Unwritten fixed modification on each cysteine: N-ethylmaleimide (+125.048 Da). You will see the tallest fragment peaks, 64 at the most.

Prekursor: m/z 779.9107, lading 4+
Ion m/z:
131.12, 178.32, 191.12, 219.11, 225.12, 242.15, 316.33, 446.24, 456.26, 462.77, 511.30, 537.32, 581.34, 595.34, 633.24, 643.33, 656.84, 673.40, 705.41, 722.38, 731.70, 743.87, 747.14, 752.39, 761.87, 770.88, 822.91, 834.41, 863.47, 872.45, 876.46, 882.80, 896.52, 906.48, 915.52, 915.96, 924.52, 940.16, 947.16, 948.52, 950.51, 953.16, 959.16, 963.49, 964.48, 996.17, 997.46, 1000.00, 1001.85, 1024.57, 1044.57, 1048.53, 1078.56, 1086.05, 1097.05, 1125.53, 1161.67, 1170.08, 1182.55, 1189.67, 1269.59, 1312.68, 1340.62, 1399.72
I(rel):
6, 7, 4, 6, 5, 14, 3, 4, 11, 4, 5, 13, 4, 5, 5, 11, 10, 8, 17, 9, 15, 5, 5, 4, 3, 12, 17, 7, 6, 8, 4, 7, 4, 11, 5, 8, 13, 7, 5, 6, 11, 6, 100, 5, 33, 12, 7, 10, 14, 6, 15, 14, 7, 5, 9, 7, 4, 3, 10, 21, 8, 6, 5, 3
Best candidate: IQGTASRPLPPAPSVSASSPHQSSAPAPPPAR (99%)
Molecular formula: C135H218N42O43; Error: -0.8 ppm; Explained intensity: 68%; Cleavages seen: 20 of 31; From protein: LIM zinc-binding domain-containing protein (FGENESH: predicted gene_12.286, A0A0K3CP62); Residues: 208-239; Taxon: Rhodotorula toruloides; Measured neutral mass: 3115.614 Da; Order not shown by the fragments: S6-L9, S16-A17, P20-H21, S24-A25, P26-A27, P28-R32
Ion assignments: 225.12 b2-NH3, 242.15 b2, 462.77 b9²⁺, 511.30 b10²⁺, 537.32 y5, 595.34 b12²⁺, 643.33 y20³⁺, 656.84 y13²⁺, 705.41 y7, 731.70 y23³⁺, 743.87 y15²⁺, 770.88 y16-NH3²⁺, 822.91 y17²⁺, 863.47 y9, 872.45 y18²⁺, 882.80 y27³⁺, 906.48 y28³⁺, 915.96 y19²⁺, 924.52 b9, 940.16 y29³⁺, 950.51 y10, 959.16 y30³⁺, 964.48 y20²⁺, 1000.00 y21²⁺, 1001.85 y31³⁺, 1048.53 y22²⁺, 1078.56 y11, 1097.05 y23²⁺, 1161.67 a12, 1189.67 b12, 1312.68 y13, 1399.72 y14

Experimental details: The study covers Yarrowia lipolytica and Rhodotorula toruloides. Conditions of this sample: strain: IFO0880; material: cells; method: label-free data-dependent acquisition, Orbitrap Fusion Lumos. For digestion, trypsin was used. Tandem mass spectra were obtained by HCD.